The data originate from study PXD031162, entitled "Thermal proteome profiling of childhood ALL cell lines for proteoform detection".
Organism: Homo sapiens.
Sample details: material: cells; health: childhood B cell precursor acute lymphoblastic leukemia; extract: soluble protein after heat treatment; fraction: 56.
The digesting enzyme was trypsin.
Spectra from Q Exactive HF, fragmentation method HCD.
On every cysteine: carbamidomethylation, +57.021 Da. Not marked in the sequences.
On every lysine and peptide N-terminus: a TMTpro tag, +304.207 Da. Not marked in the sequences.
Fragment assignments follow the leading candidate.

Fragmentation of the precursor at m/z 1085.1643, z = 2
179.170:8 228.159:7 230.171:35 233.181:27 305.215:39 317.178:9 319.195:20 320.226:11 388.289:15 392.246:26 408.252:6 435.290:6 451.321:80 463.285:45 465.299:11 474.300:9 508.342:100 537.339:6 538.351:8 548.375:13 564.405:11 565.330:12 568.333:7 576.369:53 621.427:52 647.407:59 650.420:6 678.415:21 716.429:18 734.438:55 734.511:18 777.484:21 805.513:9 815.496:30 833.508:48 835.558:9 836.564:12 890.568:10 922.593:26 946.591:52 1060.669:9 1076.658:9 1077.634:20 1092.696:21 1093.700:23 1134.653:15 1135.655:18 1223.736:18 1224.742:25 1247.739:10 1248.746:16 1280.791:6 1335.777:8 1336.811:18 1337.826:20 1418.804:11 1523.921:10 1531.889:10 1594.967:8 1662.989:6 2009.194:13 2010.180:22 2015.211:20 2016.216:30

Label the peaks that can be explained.
451.32 = y1 | 508.34 = y2 | 621.43 = y3 | 734.51 = y4 | 835.56 = y5 | 922.59 = y6 | 1092.70 = y8 | 1223.74 = y9 | 1336.81 = y10 | 392.25 = b1 | 463.29 = b2 | 576.37 = b3 | 647.41 = b4 | 734.44 = b5 | 833.51 = b6 | 946.59 = b7 | 1077.63 = b8 | 1134.65 = b9 | 1247.74 = b10 | 716.43 = b5-H2O | 815.50 = b6-H2O | 435.29 = a2 | 548.38 = a3 | 805.51 = a6 | 1076.66 = precursor-NH3²⁺ | 305.22 = tag ion | 1093.70 = y8 iso1 | 1135.66 = b9 iso1 | 1224.74 = y9 iso1

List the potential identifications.
SALASVIMGLSTILGK - 0.99